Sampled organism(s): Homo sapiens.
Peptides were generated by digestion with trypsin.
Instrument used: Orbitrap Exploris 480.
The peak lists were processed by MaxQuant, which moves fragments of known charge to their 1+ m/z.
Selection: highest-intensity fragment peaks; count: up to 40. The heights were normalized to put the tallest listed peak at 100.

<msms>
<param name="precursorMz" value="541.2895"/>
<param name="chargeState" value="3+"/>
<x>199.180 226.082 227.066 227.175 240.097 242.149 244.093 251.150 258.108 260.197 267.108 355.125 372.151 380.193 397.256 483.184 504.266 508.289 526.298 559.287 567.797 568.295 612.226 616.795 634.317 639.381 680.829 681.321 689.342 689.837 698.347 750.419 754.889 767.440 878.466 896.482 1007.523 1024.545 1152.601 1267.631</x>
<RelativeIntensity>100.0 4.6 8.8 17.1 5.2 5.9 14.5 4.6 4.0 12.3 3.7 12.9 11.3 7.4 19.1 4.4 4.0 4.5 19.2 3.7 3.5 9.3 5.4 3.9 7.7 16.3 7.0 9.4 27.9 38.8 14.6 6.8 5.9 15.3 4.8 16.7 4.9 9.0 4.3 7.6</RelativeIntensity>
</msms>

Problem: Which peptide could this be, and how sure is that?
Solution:
1. LIQDQQEQIQ[+0.9840]HLK: 0.99

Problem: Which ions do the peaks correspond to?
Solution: a2 at 199.180; b2 at 227.175; QE-H2O internal at 240.097; IQ internal at 242.149; QD internal at 244.093; HL internal at 251.150; QE internal at 258.108; y2 at 260.197; Q[+0.9840]H internal at 267.108; QDQ internal at 372.151; IQ[+0.9840]H internal at 380.193; y3 at 397.256; y8-NH3++ at 504.266; y4-H2O at 508.289; y4 at 526.298; y9-H2O++ at 567.797; y9-NH3++ at 568.295; y10++ at 634.317; y5 at 639.381; y11-H2O++ at 689.342; y11-NH3++ at 689.837; y11++ at 698.347; y6-NH3 at 750.419; y12++ at 754.889; y6 at 767.440; y7-H2O at 878.466; y7 at 896.482; y8-NH3 at 1007.523; y8 at 1024.545; y9 at 1152.601; y10 at 1267.631

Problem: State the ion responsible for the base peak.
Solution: m/z 199.180 represents a2, namely the first 2 residues (LI), charge 1+, minus CO.

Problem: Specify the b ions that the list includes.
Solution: b2.

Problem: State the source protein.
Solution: DNA repair protein RAD50 (RAD50, Q92878), residues 852 to 864.